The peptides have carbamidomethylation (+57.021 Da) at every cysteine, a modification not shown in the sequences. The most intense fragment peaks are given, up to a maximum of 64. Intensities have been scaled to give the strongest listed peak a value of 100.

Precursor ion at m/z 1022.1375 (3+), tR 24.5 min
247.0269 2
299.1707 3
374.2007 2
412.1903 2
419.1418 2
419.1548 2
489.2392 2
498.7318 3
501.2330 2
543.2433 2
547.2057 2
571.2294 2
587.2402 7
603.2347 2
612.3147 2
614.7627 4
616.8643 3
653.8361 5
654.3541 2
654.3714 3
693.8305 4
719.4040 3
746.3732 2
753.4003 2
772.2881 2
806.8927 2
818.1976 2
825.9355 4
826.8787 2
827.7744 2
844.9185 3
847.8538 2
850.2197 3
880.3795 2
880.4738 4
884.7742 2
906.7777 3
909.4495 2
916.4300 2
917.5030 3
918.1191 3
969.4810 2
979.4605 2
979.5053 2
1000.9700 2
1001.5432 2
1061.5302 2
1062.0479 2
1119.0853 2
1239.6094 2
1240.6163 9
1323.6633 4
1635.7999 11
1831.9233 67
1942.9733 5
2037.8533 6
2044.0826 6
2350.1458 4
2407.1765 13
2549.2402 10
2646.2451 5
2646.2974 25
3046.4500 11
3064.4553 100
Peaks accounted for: y11++ = 653.8361; y15++ = 825.9355; y23+ = 2350.1458; y24+ = 2407.1765; y25++ = 1239.6094; y26+ = 2549.2402; y27+ = 2646.2451; y27++ = 1323.6633; b4+ = 419.1418; b6+ = 587.2402; prec+ = 3064.4553
Candidate: [+42.0106]-SSDSPAAGDGGEQAAAGTSVPSPSYDKQKEK [60%]
Precursor neutral mass: 3063.391 Da

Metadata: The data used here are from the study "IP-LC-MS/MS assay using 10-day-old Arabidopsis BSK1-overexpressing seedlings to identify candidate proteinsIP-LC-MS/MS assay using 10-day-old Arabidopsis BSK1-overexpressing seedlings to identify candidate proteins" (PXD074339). Taxon: Arabidopsis thaliana. Digested with trypsin. Precursors were fragmented using CID; instrument: timsTOF Pro.